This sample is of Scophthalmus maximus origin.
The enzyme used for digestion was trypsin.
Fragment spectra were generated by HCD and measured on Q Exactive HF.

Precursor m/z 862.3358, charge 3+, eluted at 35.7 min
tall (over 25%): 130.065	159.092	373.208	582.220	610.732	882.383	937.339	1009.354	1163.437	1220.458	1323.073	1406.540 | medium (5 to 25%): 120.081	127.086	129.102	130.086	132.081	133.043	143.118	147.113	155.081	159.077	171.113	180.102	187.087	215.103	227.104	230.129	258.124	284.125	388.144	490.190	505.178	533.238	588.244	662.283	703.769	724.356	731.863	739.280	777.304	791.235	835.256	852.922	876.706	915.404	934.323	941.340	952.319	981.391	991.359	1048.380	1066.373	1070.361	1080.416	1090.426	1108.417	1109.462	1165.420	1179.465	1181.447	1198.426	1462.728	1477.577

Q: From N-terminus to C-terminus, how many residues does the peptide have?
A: Its length is 22 residues.

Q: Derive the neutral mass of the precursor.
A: The m/z less the proton mass (1.00728), all multiplied by 3, is 2583.986 Da.

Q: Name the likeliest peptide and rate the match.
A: VDAC[Carbamidomethyl]C[Carbamidomethyl]C[Carbamidomethyl]SVGVAWGPEC[Carbamidomethyl]DEC[Carbamidomethyl]PEK
Estimated confidence: firm

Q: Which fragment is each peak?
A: 159.092 imm(W); 1220.458 y10+; 1163.437 y9+; 582.220 y9++; 610.732 y10++; 1009.354 b9+; 937.339 y7+; 373.208 y3+; 1406.540 y11+; 703.769 y11++; 1179.465 b11+; 533.238 y4+; 777.304 y6+; 1066.373 y8+; 129.102 y1-H2O+; 1108.417 b10+; 227.104 int PE; 1477.577 y12+; 662.283 y5+; 230.129 int AW-CO; 171.113 int VA; 147.113 y1+; 835.256 b7-H2O+; 981.391 y17-H2O++; 215.103 b2+; 127.086 int GP-CO; 258.124 int AW; 155.081 int GP; 1048.380 y8-H2O+; 133.043 imm(C(cam)); 284.125 int GPE; 130.086 y1-NH3+; 143.118 int VA-CO; 791.235 int PEC[Carbamidomethyl]DEC[Carbamidomethyl]; 934.323 b8-H2O+

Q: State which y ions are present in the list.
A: y1, y3, y4, y5, y6, y7, y8, y9, y10, y11 and y12.

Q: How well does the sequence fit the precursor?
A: The computed m/z is 862.3338; the error is therefore +2.3 ppm.

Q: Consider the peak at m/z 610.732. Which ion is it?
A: m/z 610.732 is y10++: the last 10 residues (GPECDECPEK), charge 2+.

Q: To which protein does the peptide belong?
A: Fibrillin-1 (FBN1, A0A8D3DFS2), residues 935 to 956 (other genes whose proteins hold it: 1).